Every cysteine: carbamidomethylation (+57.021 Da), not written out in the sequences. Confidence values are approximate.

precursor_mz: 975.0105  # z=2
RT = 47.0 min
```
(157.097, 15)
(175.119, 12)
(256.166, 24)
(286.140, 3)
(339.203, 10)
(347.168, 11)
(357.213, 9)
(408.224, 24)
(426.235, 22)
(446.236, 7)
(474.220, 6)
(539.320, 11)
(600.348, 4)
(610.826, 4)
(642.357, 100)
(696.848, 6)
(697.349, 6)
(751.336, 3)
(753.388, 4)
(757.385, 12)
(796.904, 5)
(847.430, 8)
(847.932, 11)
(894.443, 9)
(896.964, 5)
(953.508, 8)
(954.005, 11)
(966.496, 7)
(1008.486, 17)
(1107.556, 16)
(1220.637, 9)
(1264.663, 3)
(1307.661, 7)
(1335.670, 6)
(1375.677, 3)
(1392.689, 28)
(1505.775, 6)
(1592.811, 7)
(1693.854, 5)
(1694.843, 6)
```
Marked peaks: {"175.119": "y1+ +R", "347.168": "y3+ +GD", "446.236": "y4+ +V", "642.357": "y6+ +PV", "757.385": "y7+ +D", "894.443": "y8+ +H", "1008.486": "y9+ +N", "1107.556": "y10+ +V", "1220.637": "y11+ +I", "610.826": "y11++", "1335.670": "y12+ +D", "1392.689": "y13+ +G", "696.848": "y13++", "1505.775": "y14+ +I", "753.388": "y14++", "1592.811": "y15+ +S", "796.904": "y15++", "1693.854": "y16+ +T", "847.430": "y16++", "896.964": "y17++ +V", "157.097": "b1+ +(+43.01)-L", "256.166": "b2+ +V", "357.213": "b3+ +T", "1307.661": "b12+", "339.203": "b3-H2O+", "426.235": "b4-H2O+", "539.320": "b5-H2O+", "966.496": "precursor-NH3++", "286.140": "internal IGD", "697.349": "y13++ isotope", "847.932": "y16++ isotope", "1694.843": "y16+ isotope"}
Assignment: (+43.01)-LVTSIGDIVNHDPVVGDR (leaning)
Observed mass: 1948.006 Da

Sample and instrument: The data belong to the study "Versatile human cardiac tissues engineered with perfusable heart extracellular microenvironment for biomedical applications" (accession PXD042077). The sample analysed here came from Sus scrofa domesticus. The sample: material: decellularized heart extracellular matrix hydrogel. enzyme=trypsin. Acquisition details: instrument Q Exactive HF, fragmentation HCD.